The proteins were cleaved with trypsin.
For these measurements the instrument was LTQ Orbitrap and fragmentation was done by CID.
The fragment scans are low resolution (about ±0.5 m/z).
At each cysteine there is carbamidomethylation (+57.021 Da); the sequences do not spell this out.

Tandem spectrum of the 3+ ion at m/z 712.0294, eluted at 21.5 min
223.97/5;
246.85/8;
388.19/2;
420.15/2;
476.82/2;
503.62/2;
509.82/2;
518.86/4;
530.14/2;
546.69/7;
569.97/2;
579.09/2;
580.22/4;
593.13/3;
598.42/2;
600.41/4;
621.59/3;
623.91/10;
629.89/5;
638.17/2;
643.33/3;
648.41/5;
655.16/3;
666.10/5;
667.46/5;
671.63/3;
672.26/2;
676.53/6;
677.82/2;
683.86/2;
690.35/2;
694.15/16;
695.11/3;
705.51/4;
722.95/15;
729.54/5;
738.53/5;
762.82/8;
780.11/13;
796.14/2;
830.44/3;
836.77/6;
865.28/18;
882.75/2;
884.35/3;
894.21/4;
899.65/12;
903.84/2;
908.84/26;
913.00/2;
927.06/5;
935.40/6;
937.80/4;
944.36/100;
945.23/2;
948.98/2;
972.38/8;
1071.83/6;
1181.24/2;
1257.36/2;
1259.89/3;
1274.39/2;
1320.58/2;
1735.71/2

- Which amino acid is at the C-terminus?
  Residue: lysine (K).

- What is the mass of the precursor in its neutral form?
  A neutral mass of 2133.066 Da follows from (m/z − 1.00728) × 3.

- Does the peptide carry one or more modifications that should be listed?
  Yes. Present: oxidation on M12.

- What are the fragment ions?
  666.10 is y13^2+ | 690.35 is b7 | 722.95 is y14^2+ | 780.11 is y15^2+ | 830.44 is y8 | 836.77 is y16^2+ | 865.28 is y17^2+ | 884.35 is b9-17 | 908.84 is y18^2+ | 937.80 is b19^2+ | 944.36 is y19^2+ | 972.38 is b10

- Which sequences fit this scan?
  FVASGIDNPAGM[Oxidation]KNPTSGNLK [0.99]

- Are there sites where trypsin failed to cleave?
  The chain stayed uncut after K13, which makes 1.